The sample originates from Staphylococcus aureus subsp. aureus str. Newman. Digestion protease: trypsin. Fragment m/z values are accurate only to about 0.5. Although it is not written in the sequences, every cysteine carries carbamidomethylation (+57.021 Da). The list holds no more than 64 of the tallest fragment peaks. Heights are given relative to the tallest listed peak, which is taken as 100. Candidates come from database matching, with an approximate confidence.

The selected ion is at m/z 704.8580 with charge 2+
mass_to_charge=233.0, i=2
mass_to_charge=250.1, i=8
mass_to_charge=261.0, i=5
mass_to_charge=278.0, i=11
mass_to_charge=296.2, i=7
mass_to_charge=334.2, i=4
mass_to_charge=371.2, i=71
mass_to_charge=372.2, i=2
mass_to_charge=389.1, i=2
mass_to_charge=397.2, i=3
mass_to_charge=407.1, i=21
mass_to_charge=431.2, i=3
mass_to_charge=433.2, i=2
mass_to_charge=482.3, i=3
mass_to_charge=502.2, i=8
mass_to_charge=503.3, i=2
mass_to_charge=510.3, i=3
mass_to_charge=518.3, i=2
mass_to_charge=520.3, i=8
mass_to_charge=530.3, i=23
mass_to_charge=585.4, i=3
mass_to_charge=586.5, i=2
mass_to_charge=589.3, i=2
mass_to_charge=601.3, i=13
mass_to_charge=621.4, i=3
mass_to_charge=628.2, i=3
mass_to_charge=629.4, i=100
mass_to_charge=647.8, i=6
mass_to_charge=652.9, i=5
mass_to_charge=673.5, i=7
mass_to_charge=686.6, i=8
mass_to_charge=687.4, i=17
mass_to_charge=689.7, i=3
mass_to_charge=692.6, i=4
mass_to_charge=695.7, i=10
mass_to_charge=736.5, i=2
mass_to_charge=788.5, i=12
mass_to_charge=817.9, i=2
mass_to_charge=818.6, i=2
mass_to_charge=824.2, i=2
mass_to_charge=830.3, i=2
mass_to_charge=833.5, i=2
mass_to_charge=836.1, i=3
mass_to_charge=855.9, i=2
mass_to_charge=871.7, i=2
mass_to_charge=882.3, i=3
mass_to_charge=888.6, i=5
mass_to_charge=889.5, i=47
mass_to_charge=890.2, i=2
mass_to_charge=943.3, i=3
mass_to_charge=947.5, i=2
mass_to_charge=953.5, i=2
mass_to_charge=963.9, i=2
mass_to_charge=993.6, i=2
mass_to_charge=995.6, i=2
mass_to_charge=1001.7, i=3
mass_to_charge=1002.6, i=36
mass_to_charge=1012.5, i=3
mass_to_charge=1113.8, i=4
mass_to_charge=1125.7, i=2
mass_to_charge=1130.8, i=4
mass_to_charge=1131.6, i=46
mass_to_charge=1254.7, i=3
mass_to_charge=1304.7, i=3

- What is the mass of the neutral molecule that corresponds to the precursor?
  Evaluating 2 × (m/z − 1.00728) gives 1407.701 Da.

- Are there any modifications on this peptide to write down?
  Modified: yes (a heavy SILAC label on K11).

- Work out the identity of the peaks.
  397.2 y3 +LEK[+8.0142]; 510.3 y4 +L; 673.5 y5 +Y; 788.5 y6 +D; 889.5 y7 +T; 1002.6 y8 +I; 1131.6 y9 +E; 278.0 b2 +NY; 407.1 b3 +E; 520.3 b4 +I; 621.4 b5 +T; 1012.5 b8 +DYL; 1125.7 b9 +L; 1254.7 b10 +E; 261.0 b2-NH3; 389.1 b3-H2O; 502.2 b4-H2O; 882.3 b7-NH3; 995.6 b8-NH3; 250.1 a2; 695.7 precursor-H2O^2

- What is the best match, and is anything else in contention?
  NYEITDYLLEK[+8.0142]
Reliability: 0.99

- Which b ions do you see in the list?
  b2, b3, b4, b5, b8, b9 and b10.

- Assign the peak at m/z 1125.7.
  m/z 1125.7 is labelled b9, which refers to the first 9 residues (NYEITDYLL), charge 1+.

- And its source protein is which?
  Lipid II isoglutaminyl synthase (glutamine-hydrolyzing) subunit GatD (gatD, A0A0H3JN63), residues 196 to 206.